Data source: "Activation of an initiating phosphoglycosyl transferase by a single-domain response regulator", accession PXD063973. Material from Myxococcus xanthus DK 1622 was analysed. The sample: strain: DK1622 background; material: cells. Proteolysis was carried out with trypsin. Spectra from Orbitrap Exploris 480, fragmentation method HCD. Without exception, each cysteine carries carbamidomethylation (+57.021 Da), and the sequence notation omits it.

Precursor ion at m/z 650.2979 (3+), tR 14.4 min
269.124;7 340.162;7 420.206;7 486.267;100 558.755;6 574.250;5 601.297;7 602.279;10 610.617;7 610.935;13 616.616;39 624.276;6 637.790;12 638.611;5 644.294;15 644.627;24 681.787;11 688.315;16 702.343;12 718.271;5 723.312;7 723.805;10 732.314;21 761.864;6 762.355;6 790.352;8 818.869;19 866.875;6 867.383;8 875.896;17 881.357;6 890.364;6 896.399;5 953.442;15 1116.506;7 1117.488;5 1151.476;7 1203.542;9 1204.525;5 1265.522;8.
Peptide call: TPNGGFTASYGGHTDPGNAK (0.99)
Modified residues: none
Calculated monoisotopic mass: 1947.8711 Da
Bond coverage: 14 of 19
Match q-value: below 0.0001
Protein: LysM domain protein (MXAN_0563, Q1DEU1)
Location: 138-157
Assignments: internal PNG at 269.12 | internal PGNA at 340.16 | y(8)^2 at 420.21 | y(5) at 486.27 | y(11)^2 at 558.76 | y(6) at 601.30 | y(12)^2 at 602.28 | y(19)^3 at 616.62 | b(13)^2 at 624.28 | y(13)^2 at 637.79 | parent-H2O^3 at 644.29 | parent-NH3^3 at 644.63 | y(14)^2 at 688.32 | y(7) at 702.34 | b(15)-H2O^2 at 723.31 | b(15)-NH3^2 at 723.81 | b(15)^2 at 732.31 | y(15)^2 at 761.86 | y(16)^2 at 790.35 | y(17)^2 at 818.87 | y(18)-H2O^2 at 866.88 | y(18)-NH3^2 at 867.38 | y(18)^2 at 875.90 | y(10) at 953.44 | y(11) at 1116.51 | y(12) at 1203.54